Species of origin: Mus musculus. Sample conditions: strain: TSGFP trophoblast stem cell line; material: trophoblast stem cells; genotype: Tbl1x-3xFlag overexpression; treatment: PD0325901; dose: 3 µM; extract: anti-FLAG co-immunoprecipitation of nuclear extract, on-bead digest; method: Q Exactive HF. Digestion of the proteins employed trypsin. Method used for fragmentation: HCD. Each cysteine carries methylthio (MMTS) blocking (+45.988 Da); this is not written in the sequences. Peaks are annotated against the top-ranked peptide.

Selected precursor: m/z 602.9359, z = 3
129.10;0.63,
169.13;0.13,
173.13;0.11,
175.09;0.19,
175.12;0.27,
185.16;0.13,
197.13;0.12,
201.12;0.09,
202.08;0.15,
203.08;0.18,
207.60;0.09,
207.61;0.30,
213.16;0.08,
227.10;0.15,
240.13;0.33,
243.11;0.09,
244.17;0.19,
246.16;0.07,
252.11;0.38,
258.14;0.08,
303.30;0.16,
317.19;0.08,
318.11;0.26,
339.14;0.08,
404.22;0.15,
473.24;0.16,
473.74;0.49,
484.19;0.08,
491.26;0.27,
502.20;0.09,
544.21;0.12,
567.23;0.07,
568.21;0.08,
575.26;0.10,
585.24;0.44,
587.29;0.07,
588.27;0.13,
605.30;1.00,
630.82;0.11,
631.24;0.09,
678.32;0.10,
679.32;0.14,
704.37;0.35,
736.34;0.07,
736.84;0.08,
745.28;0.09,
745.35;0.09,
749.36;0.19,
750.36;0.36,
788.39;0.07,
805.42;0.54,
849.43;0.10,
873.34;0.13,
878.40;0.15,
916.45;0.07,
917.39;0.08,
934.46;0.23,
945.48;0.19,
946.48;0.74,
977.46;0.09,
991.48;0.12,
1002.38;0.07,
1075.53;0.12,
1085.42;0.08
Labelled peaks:
175.12,y1 +R
246.16,y2 +A
317.19,y3 +A
404.22,y4 +S
491.26,y5 +S
605.30,y6 +N
704.37,y7 +V
805.42,y8 +T
934.46,y9 +E
745.35,y14++
203.08,b2 +MA
318.11,b3 +D
544.21,b5 +PE
631.24,b6 +S
745.28,b7 +N
873.34,b8 +Q
1002.38,b9 +E
473.24,y5-H2O
587.29,y6-H2O
588.27,y6-NH3
788.39,y8-NH3
916.45,y9-H2O
736.34,y14-H2O++
736.84,y14-NH3++
1085.42,b10-H2O
175.09,a2
173.13,int(TV-CO)
201.12,int(TV)
202.08,int(SN)
227.10,int(PE)
243.11,int(NQ)
Peptide: MADPESNQETVNSSAAR (confidence 0.99)
Theoretical neutral mass: 1805.7850 Da; Mass error: +0.5 ppm; Matched intensity: 46%; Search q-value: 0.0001; Precursor neutral mass: 1805.786 Da; Order taken from the database: M1-A2, P4-E5